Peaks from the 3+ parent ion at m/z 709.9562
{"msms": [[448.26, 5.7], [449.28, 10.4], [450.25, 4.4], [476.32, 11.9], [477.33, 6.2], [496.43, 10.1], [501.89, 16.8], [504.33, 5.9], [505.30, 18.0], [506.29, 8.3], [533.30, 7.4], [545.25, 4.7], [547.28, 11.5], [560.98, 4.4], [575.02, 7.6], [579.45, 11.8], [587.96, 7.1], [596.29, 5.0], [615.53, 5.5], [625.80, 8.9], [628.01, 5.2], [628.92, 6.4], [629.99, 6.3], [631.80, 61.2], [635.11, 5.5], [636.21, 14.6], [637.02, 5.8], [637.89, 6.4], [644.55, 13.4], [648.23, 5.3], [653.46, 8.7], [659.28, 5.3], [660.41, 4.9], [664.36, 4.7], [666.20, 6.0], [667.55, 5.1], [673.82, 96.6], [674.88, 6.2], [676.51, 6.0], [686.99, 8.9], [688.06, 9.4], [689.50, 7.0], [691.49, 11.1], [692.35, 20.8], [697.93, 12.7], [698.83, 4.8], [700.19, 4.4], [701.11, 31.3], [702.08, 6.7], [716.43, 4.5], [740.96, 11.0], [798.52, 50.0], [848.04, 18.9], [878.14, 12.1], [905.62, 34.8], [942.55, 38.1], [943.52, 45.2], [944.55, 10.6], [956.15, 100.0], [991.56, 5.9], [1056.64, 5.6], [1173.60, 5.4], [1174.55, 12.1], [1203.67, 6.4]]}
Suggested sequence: GC[+57.0215]TDVDEC[+57.0215]AEPGLSHC[+57.0215]HAL (99%)
Mods: carbamidomethylation on C2, carbamidomethylation on C8 and carbamidomethylation on C16
Formula: C84H130N26O33S3
Calculated mass: 2126.8456 Da
Precursor mass error: +0.6 ppm
Cleavages seen: 8 of 18
Protein: Uromodulin (UMOD, P07911)
Protein positions: 105-123
Observed mass: 2126.847 Da
What each peak is:
956.15	y17++
798.52	y14++
905.62	y16++
848.04	y15++
740.96	y13++
496.43	y9++
533.30	b5+
676.51	y12++
991.56	y9+
648.23	b6+
596.29	y11++

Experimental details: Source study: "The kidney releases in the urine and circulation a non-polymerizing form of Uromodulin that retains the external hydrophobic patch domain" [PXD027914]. The sample was taken from Homo sapiens. Recorded for this sample: method: Orbitrap Fusion Lumos, chymotrypsin digest, CID. Peptides were generated by digestion with chymotrypsin. Fragmentation type: CID. Fragments were measured at unit resolution, so match them within 0.5 m/z.